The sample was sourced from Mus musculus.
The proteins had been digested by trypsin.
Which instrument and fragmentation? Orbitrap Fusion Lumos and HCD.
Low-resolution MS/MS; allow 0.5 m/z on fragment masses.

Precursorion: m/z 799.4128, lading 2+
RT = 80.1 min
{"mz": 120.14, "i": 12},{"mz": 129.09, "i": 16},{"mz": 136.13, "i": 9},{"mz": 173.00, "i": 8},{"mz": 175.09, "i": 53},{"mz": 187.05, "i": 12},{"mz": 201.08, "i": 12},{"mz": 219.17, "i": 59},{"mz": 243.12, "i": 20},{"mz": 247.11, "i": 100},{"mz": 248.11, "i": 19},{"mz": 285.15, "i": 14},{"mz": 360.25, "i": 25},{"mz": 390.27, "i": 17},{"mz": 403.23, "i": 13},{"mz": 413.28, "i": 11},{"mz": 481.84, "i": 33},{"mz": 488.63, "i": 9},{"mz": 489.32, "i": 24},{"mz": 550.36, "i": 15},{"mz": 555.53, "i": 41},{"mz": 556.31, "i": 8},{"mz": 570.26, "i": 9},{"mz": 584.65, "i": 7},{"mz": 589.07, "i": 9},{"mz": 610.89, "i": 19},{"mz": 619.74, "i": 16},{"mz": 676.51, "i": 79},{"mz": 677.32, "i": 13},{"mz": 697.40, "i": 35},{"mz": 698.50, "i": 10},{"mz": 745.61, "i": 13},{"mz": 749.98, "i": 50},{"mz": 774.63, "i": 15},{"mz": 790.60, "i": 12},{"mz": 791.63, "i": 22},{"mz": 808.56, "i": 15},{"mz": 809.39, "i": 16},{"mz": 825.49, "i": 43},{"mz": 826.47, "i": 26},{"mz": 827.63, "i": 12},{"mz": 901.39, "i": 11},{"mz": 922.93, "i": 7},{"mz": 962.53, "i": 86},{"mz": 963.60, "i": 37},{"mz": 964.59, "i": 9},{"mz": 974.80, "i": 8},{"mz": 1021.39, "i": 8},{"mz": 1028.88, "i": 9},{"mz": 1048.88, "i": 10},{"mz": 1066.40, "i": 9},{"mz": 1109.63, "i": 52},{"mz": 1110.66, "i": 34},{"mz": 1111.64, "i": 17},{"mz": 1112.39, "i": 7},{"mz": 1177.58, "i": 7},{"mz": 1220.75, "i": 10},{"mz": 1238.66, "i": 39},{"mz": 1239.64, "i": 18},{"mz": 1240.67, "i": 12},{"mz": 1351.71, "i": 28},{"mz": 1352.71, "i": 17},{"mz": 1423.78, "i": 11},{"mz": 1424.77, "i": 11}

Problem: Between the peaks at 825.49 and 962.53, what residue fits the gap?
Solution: Between the peaks lies a gap of 137.04, matching histidine (H), for which the residue mass is 137.06.

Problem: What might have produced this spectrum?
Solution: VFLEFHQFFLDR (confidence 0.99)

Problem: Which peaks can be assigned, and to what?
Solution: b_2 247.11, y_7 962.53, y_10^2 676.51, a_2 219.17, y_1 175.09, y_8 1109.63, y_11^2 749.98, y_6 825.49, y_8^2 555.53, y_9 1238.66, y_7 13C 963.60, y_5 697.40, y_8 13C 1110.66, y_7^2 481.84, y_10 1351.71, y_6 13C 826.47, b_3 360.25, b_4 489.32, y_9 13C 1239.64, y_10 13C 1352.71, y_9^2 619.74, y_4 550.36, y_3 403.23, immonium F 120.14, prec-18^2 790.60, b_11 13C 1424.77, y_6^2 413.28, b_7 901.39, b_11 1423.78, y_5 13C 698.50, b_9-18 1177.58